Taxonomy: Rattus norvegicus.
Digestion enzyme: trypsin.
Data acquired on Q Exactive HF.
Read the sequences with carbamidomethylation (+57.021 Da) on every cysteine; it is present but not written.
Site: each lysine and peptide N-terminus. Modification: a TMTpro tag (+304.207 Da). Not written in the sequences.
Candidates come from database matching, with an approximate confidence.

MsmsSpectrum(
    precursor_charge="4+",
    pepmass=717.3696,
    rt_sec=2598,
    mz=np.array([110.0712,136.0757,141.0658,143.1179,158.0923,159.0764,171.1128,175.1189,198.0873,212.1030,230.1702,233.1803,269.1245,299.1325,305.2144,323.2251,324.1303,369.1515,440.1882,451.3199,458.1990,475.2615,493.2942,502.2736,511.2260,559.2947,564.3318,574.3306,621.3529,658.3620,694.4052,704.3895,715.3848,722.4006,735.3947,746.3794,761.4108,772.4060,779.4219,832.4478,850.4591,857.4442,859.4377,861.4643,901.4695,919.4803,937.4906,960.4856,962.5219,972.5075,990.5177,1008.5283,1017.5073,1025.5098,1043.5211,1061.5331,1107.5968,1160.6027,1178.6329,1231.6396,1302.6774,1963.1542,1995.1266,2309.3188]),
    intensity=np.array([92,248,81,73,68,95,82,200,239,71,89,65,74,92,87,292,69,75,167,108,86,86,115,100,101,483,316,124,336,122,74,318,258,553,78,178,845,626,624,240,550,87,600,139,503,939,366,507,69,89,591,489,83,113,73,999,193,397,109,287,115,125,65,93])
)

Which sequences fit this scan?
STAGTGASAVAAGGGGSAAVTTSGGVGAGAGAR
Match probability: 99%
Next best: -

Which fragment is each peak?
m/z 1061.5331: y13+
m/z 919.4803: b8-H2O+
m/z 761.4108: b6-H2O+
m/z 772.4060: y10+
m/z 779.4219: b6+
m/z 859.4377: y11+
m/z 990.5177: b9-H2O+
m/z 722.4006: b5+
m/z 850.4591: b7+
m/z 960.4856: y12+
m/z 1008.5283: b9+
m/z 559.2947: y7+
m/z 1160.6027: y14+
m/z 937.4906: b8+
m/z 621.3529: b4+
m/z 704.3895: b5-H2O+
m/z 564.3318: b3+
m/z 1231.6396: y15+
m/z 715.3848: y9+
m/z 832.4478: b7-H2O+
m/z 175.1189: y1+
m/z 1107.5968: b10+
m/z 658.3620: y8+
m/z 1302.6774: y16+
m/z 493.2942: b2+
m/z 1178.6329: b11+
m/z 502.2736: y6+
m/z 159.0764: int(GT)
m/z 305.2144: cleaved tag
m/z 171.1128: int(AV)
m/z 141.0658: int(GT-H2O)
m/z 694.4052: a5+
m/z 1043.5211: y13-H2O+
m/z 143.1179: int(AV-CO)
m/z 158.0923: y1-NH3+

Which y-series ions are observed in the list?
y1, y6, y7, y8, y9, y10, y11, y12, y13, y14, y15 and y16.

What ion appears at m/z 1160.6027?
Peak at m/z 1160.6027, assigned y14+: the last 14 residues (VTTSGGVGAGAGAR), charge 1+.